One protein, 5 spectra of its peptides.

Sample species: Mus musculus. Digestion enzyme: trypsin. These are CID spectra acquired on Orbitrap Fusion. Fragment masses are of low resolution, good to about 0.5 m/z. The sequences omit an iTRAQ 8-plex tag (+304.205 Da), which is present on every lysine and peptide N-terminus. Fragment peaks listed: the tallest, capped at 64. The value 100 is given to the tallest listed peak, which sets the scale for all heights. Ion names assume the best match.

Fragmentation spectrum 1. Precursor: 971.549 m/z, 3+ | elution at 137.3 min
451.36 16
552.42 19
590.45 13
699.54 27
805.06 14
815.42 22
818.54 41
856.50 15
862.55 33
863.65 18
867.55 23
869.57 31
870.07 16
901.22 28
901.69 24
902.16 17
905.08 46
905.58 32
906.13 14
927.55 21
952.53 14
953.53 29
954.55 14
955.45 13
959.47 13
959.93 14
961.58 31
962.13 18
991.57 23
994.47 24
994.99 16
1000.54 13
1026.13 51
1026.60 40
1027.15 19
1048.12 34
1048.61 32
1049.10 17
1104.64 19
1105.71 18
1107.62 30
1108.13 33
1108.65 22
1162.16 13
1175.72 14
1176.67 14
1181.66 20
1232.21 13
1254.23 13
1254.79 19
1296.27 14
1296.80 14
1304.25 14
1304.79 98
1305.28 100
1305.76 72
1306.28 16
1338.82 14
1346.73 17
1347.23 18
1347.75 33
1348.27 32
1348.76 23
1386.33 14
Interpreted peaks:
y1	451.36
y2	552.42
y3	699.54
y4	862.55
y5	991.57
y6	1104.64
y7	1175.72
y8	1304.79
y12^2	1048.12
y14^2	1162.16
y16^2	1254.23
b3	590.45
b5	818.54
b9^2	805.06
b10^2	869.57
b11^2	905.08
b12^2	961.58
b13^2	1026.13
b14^2	1107.62
y4 13C	863.65
Suggested sequence: TLALDKTEQEALEYFTK [0.99]

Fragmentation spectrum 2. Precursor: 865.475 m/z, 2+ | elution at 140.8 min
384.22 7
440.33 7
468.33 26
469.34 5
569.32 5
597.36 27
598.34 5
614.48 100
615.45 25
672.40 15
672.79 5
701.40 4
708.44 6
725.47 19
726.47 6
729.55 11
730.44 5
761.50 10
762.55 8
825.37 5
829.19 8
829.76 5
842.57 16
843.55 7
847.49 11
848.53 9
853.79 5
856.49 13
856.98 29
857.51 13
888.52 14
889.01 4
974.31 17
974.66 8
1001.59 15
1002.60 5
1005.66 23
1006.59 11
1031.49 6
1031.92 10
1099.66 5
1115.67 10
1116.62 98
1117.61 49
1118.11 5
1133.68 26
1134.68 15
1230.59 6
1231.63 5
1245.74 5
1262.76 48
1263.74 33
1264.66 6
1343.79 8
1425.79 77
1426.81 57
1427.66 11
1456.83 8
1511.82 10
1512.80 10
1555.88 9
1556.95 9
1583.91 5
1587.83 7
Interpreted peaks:
y5	614.48
y6	729.55
y7	842.57
y8	1005.66
y9	1133.68
y10	1262.76
b1	468.33
b2	597.36
b3	725.47
b4	888.52
b5	1001.59
b6	1116.62
b7	1230.59
b8	1343.79
b9	1456.83
b10	1555.88
y9-18	1115.67
y10-17	1245.74
b3-17	708.44
b6-17	1099.66
a1	440.33
a2	569.32
parent-18^2	856.49
b1 13C	469.34
b2 13C	598.34
y5 13C	615.45
b3 13C	726.47
y6 13C	730.44
y7 13C	843.55
b5 13C	1002.60
y8 13C	1006.59
b6 13C	1117.61
y9 13C	1134.68
b7 13C	1231.63
y10 13C	1263.74
b10 13C	1556.95
Suggested sequence: YEQYLDNLLVR [0.99]

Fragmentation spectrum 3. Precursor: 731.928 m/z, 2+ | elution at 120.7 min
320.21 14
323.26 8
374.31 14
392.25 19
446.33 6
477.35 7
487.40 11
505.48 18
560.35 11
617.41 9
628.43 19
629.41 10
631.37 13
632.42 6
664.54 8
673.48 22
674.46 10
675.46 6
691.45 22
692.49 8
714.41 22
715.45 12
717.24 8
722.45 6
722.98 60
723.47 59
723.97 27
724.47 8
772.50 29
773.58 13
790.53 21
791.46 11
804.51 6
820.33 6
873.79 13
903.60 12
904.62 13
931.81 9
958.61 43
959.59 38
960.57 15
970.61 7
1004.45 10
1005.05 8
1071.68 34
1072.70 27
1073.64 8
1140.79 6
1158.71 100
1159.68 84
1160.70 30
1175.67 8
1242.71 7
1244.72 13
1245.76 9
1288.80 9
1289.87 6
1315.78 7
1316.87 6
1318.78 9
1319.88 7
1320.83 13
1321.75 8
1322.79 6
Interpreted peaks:
y4	446.33
y5	560.35
y8	958.61
y9	1071.68
b1	392.25
b2	505.48
b3	691.45
b4	790.53
b5	903.60
b8	1175.67
b9	1288.80
b2-18	487.40
b8-17	1158.71
a2	477.35
y6 or b3-18	673.48
y7 or b4-18	772.50
parent-18^2	722.98
b3 13C	692.49
b4 13C	791.46
y9 13C	1072.70
b8-17 13C	1159.68
b9 13C	1289.87
Suggested sequence: SLWVINSALR [0.99]

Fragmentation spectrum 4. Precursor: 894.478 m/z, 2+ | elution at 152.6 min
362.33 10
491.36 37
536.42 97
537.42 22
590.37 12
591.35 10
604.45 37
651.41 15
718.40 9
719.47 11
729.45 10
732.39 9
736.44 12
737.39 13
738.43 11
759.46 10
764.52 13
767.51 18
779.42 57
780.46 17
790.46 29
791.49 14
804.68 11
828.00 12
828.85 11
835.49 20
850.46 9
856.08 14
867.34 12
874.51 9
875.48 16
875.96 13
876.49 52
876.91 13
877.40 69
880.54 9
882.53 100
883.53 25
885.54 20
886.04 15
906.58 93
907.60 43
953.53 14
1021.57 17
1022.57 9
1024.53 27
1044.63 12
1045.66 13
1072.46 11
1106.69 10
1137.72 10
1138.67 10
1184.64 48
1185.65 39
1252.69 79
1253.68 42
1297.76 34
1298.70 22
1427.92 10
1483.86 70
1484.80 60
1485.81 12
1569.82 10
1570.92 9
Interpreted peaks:
y4	536.42
y5	651.41
y6	764.52
y7	835.49
y8	906.58
y9	1021.57
y10	1184.64
y11	1297.76
b1	362.33
b2	491.36
b3	604.45
b4	767.51
b5	882.53
b6	953.53
b7	1024.53
b8	1137.72
b9	1252.69
parent-18^2	885.54
y4 13C	537.42
b5 13C	883.53
y8 13C	907.60
y9 13C	1022.57
y10 13C	1185.65
b9 13C	1253.68
y11 13C	1298.70
Suggested sequence: GEIYDAAIDLFTR [0.99]

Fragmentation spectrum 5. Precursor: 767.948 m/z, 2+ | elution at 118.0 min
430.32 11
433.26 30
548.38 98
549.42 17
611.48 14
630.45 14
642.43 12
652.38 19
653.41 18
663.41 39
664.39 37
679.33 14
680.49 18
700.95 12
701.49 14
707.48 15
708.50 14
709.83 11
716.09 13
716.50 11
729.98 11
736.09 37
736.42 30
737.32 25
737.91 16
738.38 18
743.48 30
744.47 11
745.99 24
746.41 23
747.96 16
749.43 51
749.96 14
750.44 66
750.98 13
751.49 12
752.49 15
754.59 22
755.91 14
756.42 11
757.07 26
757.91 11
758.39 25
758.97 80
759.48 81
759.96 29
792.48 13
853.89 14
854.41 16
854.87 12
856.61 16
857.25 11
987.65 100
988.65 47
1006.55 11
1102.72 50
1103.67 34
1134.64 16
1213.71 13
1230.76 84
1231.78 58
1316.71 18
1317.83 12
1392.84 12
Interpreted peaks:
y5	642.43
y6	743.48
y7	856.61
y8	987.65
y9	1102.72
b1	433.26
b2	548.38
b3	679.33
b4	792.48
b6	1006.55
b7	1134.64
parent-18^2	758.97
b2 13C	549.42
y6 13C	744.47
y8 13C	988.65
y9 13C	1103.67
Suggested sequence: QDMLTLQIIR [0.99]

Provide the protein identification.
Phosphatidylinositol 4,5-bisphosphate 3-kinase catalytic subunit alpha isoform (Pik3ca, P42337).

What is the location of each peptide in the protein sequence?
SLWVINSALR (326-335), YEQYLDNLLVR (641-651), QDMLTLQIIR (809-818), GEIYDAAIDLFTR (887-899), TLALDKTEQEALEYFTK (1025-1041).

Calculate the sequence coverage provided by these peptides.
61 of 1068 residues (6%).